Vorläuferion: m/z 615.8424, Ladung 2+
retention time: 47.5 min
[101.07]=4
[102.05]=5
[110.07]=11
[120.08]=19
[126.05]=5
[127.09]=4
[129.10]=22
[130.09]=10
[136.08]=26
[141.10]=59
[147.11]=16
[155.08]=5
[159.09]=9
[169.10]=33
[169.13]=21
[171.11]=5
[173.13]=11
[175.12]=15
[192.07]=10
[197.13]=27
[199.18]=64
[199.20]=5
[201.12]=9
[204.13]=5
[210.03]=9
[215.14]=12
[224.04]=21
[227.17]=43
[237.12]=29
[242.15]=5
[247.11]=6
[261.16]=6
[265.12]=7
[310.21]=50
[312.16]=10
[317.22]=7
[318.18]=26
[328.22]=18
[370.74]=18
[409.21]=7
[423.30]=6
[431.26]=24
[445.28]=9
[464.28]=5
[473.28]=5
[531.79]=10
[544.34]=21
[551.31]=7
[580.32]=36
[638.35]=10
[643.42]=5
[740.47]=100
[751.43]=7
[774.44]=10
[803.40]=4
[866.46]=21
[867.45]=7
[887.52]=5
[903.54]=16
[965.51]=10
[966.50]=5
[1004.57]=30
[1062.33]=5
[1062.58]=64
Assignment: APPVDLSSFGLK (0.65); or APPVDISSFGLK (0.35)
Measured neutral mass: 1229.670 Da
What each peak is for the leading candidate: 147.11 [y1]; 317.22 [y3]; 464.28 [y4]; 551.31 [y5]; 638.35 [y6]; 751.43 [y7]; 866.46 [y8]; 965.51 [y9]; 1062.58 [y10]; 531.79 [y10^2]; 580.32 [y11^2]; 169.10 [b2]; 129.10 [y1-H2O]; 130.09 [y1-NH3]; 141.10 [a2]; 312.16 [int PVD]; 409.21 [int PPVD]; 120.08 [imm(F)]
Another precursor seems to contribute: LLTYPVLLGGGK [z=2] - 204.13 [y2]; 227.17 [b2]; 261.16 [y3]; 318.18 [y4]; 328.22 [b3]; 431.26 [y5]; 544.34 [y6]; 643.42 [y7]; 740.47 [y8]; 1004.57 [y10]

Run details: The proteins had been digested by trypsin. The data come from Q Exactive HF.